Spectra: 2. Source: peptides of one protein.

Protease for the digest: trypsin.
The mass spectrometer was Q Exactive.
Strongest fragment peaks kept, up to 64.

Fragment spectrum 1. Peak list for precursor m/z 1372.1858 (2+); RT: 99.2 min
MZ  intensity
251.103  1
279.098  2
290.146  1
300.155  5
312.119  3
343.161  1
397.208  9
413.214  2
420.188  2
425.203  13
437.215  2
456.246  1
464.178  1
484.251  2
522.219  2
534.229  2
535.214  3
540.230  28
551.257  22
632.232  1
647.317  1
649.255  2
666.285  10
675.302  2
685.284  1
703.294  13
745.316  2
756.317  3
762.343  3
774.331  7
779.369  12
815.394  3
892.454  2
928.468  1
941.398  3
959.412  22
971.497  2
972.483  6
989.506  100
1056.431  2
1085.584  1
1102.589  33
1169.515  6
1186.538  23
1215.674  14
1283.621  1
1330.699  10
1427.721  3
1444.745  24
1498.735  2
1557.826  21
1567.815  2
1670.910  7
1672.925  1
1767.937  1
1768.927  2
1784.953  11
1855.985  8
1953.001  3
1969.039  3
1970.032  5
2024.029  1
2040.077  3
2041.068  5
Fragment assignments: {"internal-DY-CO": 251.103, "internal-DY": 279.098, "y2": 290.146, "internal-AID": 300.155, "b3": 312.119, "internal-LND": 343.161, "a4": 397.208, "internal-NANL": 413.214, "y3-NH3": 420.188, "b4": 425.203, "y3": 437.215, "internal-LLND": 456.246, "internal-DYAN": 464.178, "b5-H2O": 522.219, "y4-NH3": 534.229, "b5": 540.230, "y4": 551.257, "y5-NH3": 649.255, "y5": 666.285, "a6": 675.302, "b6-H2O": 685.284, "b6": 703.294, "b7-H2O": 756.317, "y6-NH3": 762.343, "b7": 774.331, "y6": 779.369, "y7": 892.454, "b9-H2O": 941.398, "b9": 959.412, "y8-H2O": 971.497, "y8-NH3": 972.483, "y8": 989.506, "b10-NH3": 1056.431, "y9": 1102.589, "b11-NH3": 1169.515, "b11": 1186.538, "y10": 1215.674, "y11": 1330.699, "y12-NH3": 1427.721, "y12": 1444.745, "y13": 1557.826, "y14": 1670.910, "y15-NH3": 1767.937, "y15-NH3 13C": 1768.927, "y15": 1784.953, "y16": 1855.985, "y17-NH3": 1953.001, "y17": 1970.032, "y18-NH3": 2024.029, "y18": 2041.068}
Assignment: (-17.03)-QEAIDYANANLLNDILPILDNFDR (prob. 0.99)

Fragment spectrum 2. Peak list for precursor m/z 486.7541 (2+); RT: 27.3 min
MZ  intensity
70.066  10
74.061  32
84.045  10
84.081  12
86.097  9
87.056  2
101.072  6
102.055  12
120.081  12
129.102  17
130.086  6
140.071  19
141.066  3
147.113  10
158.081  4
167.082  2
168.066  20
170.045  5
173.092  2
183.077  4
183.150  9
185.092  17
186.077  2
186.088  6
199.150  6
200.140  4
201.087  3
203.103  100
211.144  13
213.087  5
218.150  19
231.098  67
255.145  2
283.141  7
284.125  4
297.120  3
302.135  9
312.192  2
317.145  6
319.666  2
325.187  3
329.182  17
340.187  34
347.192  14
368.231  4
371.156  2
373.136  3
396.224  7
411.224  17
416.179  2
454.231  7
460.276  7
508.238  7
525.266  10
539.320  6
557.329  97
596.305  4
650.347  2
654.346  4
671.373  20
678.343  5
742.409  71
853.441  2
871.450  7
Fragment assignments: {"imm. P": 70.066, "a1": 74.061, "imm. E-H2O": 84.045, "imm. K-NH3": 84.081, "imm. L/I": 86.097, "imm. N": 87.056, "imm. E": 102.055, "y1-H2O": 129.102, "y1-NH3": 130.086, "y1": 147.113, "internal-EA-CO": 173.092, "internal-EA-H2O": 183.077, "internal-PL-CO": 183.150, "internal-AN": 186.088, "y2-H2O": 200.140, "internal-EA": 201.087, "a2": 203.103, "internal-PL": 211.144, "b2-H2O": 213.087, "y2": 218.150, "b2": 231.098, "internal-ANP": 283.141, "b3-H2O": 284.125, "b3": 302.135, "internal-NPL": 325.187, "y3-H2O": 329.182, "internal-PLE": 340.187, "y3": 347.192, "internal-ANPL": 396.224, "internal-PLEA": 411.224, "b4": 416.179, "internal-NPLE": 454.231, "y4": 460.276, "y5-H2O": 539.320, "y5": 557.329, "y6-NH3": 654.346, "y6": 671.373, "y7": 742.409, "y8-H2O": 853.441, "y8": 871.450}
Assignment: TEANPLEAK (prob. 0.99)

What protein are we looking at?
Protein GrpE (grpE, A0A0B7GTD2, Treponema phagedenis).

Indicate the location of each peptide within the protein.
TEANPLEAK (41-49), QEAIDYANANLLNDILPILDNFDR (83-106).

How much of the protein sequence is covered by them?
Sequence coverage is 15% (33 of 220 residues).